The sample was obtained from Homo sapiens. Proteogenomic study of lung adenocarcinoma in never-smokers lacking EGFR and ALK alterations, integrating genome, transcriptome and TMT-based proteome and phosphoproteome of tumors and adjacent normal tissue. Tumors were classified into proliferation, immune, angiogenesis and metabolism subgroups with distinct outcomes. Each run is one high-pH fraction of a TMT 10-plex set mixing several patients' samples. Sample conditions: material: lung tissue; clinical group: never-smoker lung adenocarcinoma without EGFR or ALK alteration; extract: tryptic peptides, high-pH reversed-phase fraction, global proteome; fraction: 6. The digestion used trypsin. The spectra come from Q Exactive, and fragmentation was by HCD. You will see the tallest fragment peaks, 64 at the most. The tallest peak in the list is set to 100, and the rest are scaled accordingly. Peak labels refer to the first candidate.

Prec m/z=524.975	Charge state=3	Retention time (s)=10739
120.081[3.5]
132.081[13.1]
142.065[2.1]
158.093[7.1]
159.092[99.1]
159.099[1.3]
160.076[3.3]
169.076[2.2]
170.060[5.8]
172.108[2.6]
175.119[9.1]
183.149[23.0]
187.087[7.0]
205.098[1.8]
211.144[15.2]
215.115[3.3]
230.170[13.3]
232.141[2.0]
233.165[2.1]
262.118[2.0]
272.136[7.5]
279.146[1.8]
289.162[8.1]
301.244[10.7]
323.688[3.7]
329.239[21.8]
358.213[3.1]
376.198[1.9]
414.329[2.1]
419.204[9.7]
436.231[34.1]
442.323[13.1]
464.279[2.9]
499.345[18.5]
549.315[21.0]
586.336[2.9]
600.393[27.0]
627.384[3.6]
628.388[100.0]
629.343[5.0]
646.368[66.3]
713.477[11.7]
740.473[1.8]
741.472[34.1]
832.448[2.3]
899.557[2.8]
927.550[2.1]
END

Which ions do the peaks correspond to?
y1 = 175.119 | y2 = 232.141 | y3 = 289.162 | y4 = 436.231 | y5 = 549.315 | y6 = 646.368 | y6++ = 323.688 | y7 = 832.448 | b1 = 329.239 | b2 = 442.323 | b3 = 499.345 | b4 = 628.388 | b5 = 741.472 | b6 = 927.550 | y1-NH3 = 158.093 | y2-NH3 = 215.115 | y3-NH3 = 272.136 | y4-NH3 = 419.204 | y6-NH3 = 629.343 | a1 = 301.244 | a2 = 414.329 | a4 = 600.393 | a5 = 713.477 | a6 = 899.557 | PL-CO internal = 183.149 | FG internal = 205.098 | PL internal = 211.144 | FGG internal = 262.118 | PLF internal = 358.213 | imm F = 120.081 | imm W = 159.092 | intact tag = 230.170

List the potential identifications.
(tmt)-VLGELWPLFGGR
Probability: 0.99

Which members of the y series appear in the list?
y1, y2, y3, y4, y5, y6 and y7.